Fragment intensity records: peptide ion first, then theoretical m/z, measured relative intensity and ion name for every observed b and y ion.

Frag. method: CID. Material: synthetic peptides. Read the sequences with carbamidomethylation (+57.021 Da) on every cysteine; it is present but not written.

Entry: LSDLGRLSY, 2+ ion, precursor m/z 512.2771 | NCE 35
182.081, 27% (y(1)) | 201.123, 27% (b(2)) | 269.113, 19% (y(2))
298.164, 13% (y(5)++) | 316.150, 39% (b(3)) | 378.224, 2% (b(7)++)
382.197, 5% (y(3)) | 412.219, 21% (y(7)++) | 421.740, 38% (b(8)++)
429.234, 26% (b(4)) | 455.735, 5% (y(8)++) | 486.256, 6% (b(5))
538.298, 8% (y(4)) | 595.320, 100% (y(5)) | 642.357, 13% (b(6))
708.404, 31% (y(6)) | 755.441, 30% (b(7)) | 823.431, 82% (y(7))
842.473, 53% (b(8)) | 910.463, 18% (y(8))

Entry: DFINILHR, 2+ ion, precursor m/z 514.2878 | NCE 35
175.119, 18% (y(1)) | 263.103, 52% (b(2)) | 312.178, 43% (y(2))
326.698, 5% (y(5)++) | 376.187, 14% (b(3)) | 383.240, 67% (y(6)++)
425.262, 75% (y(3)) | 456.774, 57% (y(7)++) | 490.230, 21% (b(4))
538.346, 31% (y(4)) | 603.314, 23% (b(5)) | 652.389, 100% (y(5))
716.398, 11% (b(6)) | 765.473, 36% (y(6)) | 853.457, 17% (b(7))

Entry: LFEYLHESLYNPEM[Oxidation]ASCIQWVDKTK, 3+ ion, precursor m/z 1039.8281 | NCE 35
376.255, 10% (y(3)) | 390.202, 3% (b(3)) | 491.282, 7% (y(4))
553.266, 10% (b(4)) | 566.787, 7% (b(9)++) | 589.305, 3% (y(9)++)
590.351, 10% (y(5)) | 648.319, 7% (b(10)++) | 666.350, 7% (b(5))
668.340, 10% (y(11)++) | 705.340, 7% (b(11)++) | 741.858, 10% (y(12)++)
753.867, 3% (b(12)++) | 776.430, 27% (y(6)) | 803.409, 20% (b(6))
806.379, 10% (y(13)++) | 818.388, 10% (b(13)++) | 854.905, 37% (y(14)++)
891.906, 10% (b(14)++) | 904.489, 30% (y(7)) | 911.927, 27% (y(15)++)
927.424, 10% (b(15)++) | 932.451, 47% (b(7)) | 970.940, 10% (b(16)++)
993.458, 50% (y(16)++) | 1017.573, 50% (y(8)) | 1050.000, 3% (y(17)++)
1093.516, 50% (y(18)++) | 1107.498, 10% (b(18)++) | 1132.567, 23% (b(9))
1158.038, 30% (y(19)++) | 1171.527, 7% (b(19)++) | 1177.603, 17% (y(9))
1226.567, 100% (y(20)++) | 1264.635, 30% (y(10)) | 1283.109, 20% (y(21)++)
1295.631, 30% (b(10)) | 1314.101, 10% (b(21)++) | 1335.673, 13% (y(11))
1364.641, 20% (y(22)++) | 1371.614, 10% (b(22)++) | 1409.674, 53% (b(11))
1429.162, 13% (y(23)++) | 1435.662, 7% (b(23)++) | 1482.708, 10% (y(12))
1486.186, 13% (b(24)++) | 1611.750, 3% (y(13)) | 1635.769, 7% (b(13))
1708.803, 10% (y(14))

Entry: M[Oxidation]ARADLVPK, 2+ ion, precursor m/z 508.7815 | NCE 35
244.166, 48% (y(2)) | 343.234, 1% (y(3)) | 456.318, 15% (y(4))
561.245, 22% (b(5)) | 674.329, 6% (b(6)) | 773.397, 100% (b(7))

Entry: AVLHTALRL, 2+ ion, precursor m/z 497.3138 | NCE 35
171.113, 8% (b(2)) | 211.132, 2% (b(4)++) | 284.197, 6% (b(3))
288.203, 5% (y(2)) | 355.719, 75% (y(6)++) | 401.287, 8% (y(3))
412.261, 100% (y(7)++) | 421.256, 24% (b(4)) | 431.767, 69% (b(8)++)
461.795, 9% (y(8)++) | 472.324, 26% (y(4)) | 522.303, 13% (b(5))
573.372, 78% (y(5)) | 593.341, 5% (b(6)) | 706.425, 5% (b(7))
710.431, 55% (y(6)) | 823.515, 21% (y(7)) | 862.526, 4% (b(8))

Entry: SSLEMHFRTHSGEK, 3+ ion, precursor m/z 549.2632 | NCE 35
175.071, 3% (b(2)) | 288.155, 1% (b(3)) | 407.712, 4% (y(7)++)
417.198, 3% (b(4)) | 420.209, 7% (y(4)) | 481.246, 15% (y(8)++)
494.737, 5% (b(8)++) | 613.790, 2% (b(10)++) | 615.296, 39% (y(10)++)
657.306, 3% (b(11)++) | 658.315, 3% (y(6)) | 679.817, 71% (y(11)++)
685.297, 6% (b(6)) | 736.359, 100% (y(12)++) | 750.338, 26% (b(13)++)
779.875, 12% (y(13)++) | 832.366, 1% (b(7))

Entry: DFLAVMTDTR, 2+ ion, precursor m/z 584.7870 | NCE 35
175.119, 2% (y(1)) | 263.103, 24% (b(2)) | 276.167, 12% (y(2))
376.187, 35% (b(3)) | 391.194, 21% (y(3)) | 447.224, 55% (b(4))
453.739, 10% (y(8)++) | 492.241, 37% (y(4)) | 527.273, 1% (y(9)++)
546.292, 76% (b(5)) | 623.282, 100% (y(5)) | 677.333, 30% (b(6))
722.350, 72% (y(6)) | 778.380, 21% (b(7)) | 793.387, 54% (y(7))
893.407, 8% (b(8)) | 906.471, 22% (y(8)) | 994.455, 3% (b(9))

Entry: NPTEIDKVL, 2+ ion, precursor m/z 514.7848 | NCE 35
212.103, 9% (b(2)) | 231.170, 14% (y(2)) | 294.192, 2% (y(5)++)
313.151, 7% (b(3)) | 359.265, 7% (y(3)) | 399.703, 16% (b(7)++)
409.237, 12% (y(7)++) | 442.193, 12% (b(4)) | 449.237, 100% (b(8)++)
457.763, 84% (y(8)++) | 474.292, 14% (y(4)) | 555.277, 7% (b(5))
587.376, 28% (y(5)) | 670.304, 7% (b(6)) | 716.419, 14% (y(6))
798.399, 35% (b(7)) | 817.467, 14% (y(7)) | 897.468, 49% (b(8))

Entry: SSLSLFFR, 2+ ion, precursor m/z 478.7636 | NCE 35
175.119, 10% (y(1)) | 288.155, 5% (b(3)) | 322.187, 15% (y(2))
375.187, 11% (b(4)) | 391.732, 24% (y(6)++) | 435.248, 3% (y(7)++)
469.256, 100% (y(3)) | 488.271, 6% (b(5)) | 582.340, 23% (y(4))
635.340, 5% (b(6)) | 669.372, 49% (y(5)) | 782.456, 27% (y(6))

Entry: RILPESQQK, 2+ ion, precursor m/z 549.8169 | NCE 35
240.668, 2% (b(4)++) | 270.192, 7% (b(2)) | 275.171, 8% (y(2))
305.190, 2% (b(5)++) | 348.706, 3% (b(6)++) | 383.277, 100% (b(3))
403.230, 6% (y(3)) | 412.735, 1% (b(7)++) | 471.766, 1% (y(8)++)
476.764, 5% (b(8)++) | 480.329, 3% (b(4)) | 490.262, 59% (y(4))
609.372, 93% (b(5)) | 619.305, 2% (y(5)) | 696.404, 24% (b(6))
716.357, 52% (y(6)) | 824.462, 60% (b(7)) | 829.441, 6% (y(7))
942.525, 6% (y(8)) | 952.521, 47% (b(8))

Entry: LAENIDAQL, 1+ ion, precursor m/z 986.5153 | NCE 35
428.214, 9% (b(4)) | 541.298, 17% (b(5)) | 559.309, 4% (y(5))
656.325, 21% (b(6)) | 673.352, 5% (y(6)) | 727.362, 43% (b(7))
802.394, 6% (y(7)) | 855.421, 100% (b(8)) | 873.431, 4% (y(8))

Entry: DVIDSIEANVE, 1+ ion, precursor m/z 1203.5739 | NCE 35
643.330, 2% (b(6)) | 772.372, 4% (b(7)) | 843.409, 8% (b(8))
957.452, 12% (b(9)) | 989.479, 1% (y(9)) | 1056.521, 100% (b(10))